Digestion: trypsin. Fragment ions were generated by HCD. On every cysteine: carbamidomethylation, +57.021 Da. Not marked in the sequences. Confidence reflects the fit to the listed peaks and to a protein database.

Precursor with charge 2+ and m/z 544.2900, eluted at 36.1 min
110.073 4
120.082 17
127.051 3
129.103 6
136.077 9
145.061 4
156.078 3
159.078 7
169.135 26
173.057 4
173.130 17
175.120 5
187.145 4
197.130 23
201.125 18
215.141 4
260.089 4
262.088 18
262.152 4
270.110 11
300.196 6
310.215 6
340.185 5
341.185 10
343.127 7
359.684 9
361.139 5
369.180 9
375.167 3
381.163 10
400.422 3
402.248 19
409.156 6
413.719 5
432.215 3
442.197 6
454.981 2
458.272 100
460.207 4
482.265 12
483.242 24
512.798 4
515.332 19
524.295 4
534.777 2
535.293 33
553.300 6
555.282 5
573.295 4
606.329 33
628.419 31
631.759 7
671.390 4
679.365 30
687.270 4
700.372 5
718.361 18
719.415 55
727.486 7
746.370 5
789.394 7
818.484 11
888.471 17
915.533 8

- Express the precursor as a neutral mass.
  It comes to 1086.565 Da, via (m/z − 1.00728) × 2.

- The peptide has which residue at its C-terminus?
  Lysine (K)

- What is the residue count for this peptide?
  Length: 11 residues.

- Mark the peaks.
  y5 at 535.293; y6 +A at 606.329; y7 +L at 719.415; y8 +V at 818.484; y9 +P at 915.533; y9++ at 458.272; b2 +GD at 173.057; b3 +P at 270.110; b4 +V at 369.180; b5 +L at 482.265; b6 +A at 553.300; y1-H2O at 129.103; a2 at 145.061; a4 at 341.185; int(PVL) at 310.215; imm. F at 120.082

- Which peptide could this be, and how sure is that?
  {"GDPVLAPGSFK": "90%"}
Probable second peptide in the scan: SGDTVLIGAVR (2+), giving y1 at 175.120; b3 at 260.089; b4 at 361.139; y4 at 402.248; b5 at 460.207; y5 at 515.332; b6 at 573.295; y6 at 628.419; y7 at 727.486